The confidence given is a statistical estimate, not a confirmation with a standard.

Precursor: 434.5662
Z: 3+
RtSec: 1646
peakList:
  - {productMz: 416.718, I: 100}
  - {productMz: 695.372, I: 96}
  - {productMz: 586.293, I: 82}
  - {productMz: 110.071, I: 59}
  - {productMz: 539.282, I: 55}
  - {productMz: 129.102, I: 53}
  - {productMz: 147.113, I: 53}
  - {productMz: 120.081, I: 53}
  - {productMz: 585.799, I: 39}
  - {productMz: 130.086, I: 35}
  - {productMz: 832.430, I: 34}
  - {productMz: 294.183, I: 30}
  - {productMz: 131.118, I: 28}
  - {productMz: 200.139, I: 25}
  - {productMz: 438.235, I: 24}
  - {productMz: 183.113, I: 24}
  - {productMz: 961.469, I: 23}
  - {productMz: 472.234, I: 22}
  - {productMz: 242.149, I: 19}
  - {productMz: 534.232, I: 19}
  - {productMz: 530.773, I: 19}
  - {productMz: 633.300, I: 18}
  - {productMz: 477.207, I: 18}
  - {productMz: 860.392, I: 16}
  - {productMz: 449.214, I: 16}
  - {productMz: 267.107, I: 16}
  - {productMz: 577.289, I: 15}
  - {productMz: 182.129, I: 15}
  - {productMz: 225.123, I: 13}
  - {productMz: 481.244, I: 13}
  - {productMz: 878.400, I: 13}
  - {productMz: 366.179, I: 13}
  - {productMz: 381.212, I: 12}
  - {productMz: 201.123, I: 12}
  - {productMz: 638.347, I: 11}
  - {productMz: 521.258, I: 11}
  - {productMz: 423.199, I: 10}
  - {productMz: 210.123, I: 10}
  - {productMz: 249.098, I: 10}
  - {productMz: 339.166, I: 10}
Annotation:
147.113: y1 +K
294.183: y2 +F
381.212: y3 +S
438.235: y4 +G
539.282: y5 +T
638.347: y6 +V
695.372: y7 +G
832.430: y8 +H
416.718: y8++
961.469: y9 +E
481.244: y9++
530.773: y10++ +V
242.149: b2 +IQ
129.102: y1-H2O
130.086: y1-NH3
472.234: y9-H2O++
585.799: y11-H2O++
586.293: y11-NH3++
225.123: b2-NH3
183.113: int(VT-H2O)
201.123: int(VT)
249.098: int(EH-H2O)
267.107: int(EH)
366.179: int(VEH)
423.199: int(VEHG)
110.071: Imm-H
120.081: Imm-F
Peptide call: IQVEHGVTGSFK
Probability: 0.99
Share of listed intensity explained: 81%; Bond coverage: 10 of 11; Observed mass: 1300.677 Da

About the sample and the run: Spectra were acquired by HCD fragmentation. The sample consists of synthetic peptides.